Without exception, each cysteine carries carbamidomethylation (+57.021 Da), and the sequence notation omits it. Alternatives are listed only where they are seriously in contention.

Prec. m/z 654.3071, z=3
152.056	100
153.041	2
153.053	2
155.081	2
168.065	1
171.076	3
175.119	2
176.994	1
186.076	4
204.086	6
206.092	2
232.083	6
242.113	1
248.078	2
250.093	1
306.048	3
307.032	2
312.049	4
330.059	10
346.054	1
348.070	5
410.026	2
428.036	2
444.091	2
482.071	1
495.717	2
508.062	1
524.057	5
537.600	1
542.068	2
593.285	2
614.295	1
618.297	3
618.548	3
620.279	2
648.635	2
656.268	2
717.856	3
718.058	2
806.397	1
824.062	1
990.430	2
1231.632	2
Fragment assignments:
| m/z | ion |
|---|---|
| 175.12 | y1 +R |
| 620.28 | y5 |
| 990.43 | y9 |
| 495.72 | y9^2 |
| 648.64 | prec-NH3^3 |
Top hit: KANTPETQTPGTDPSTCR
How sure: 60%
Neutral mass: 1959.899 Da

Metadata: Protein digestion was performed with trypsin. Fragmentation = HCD.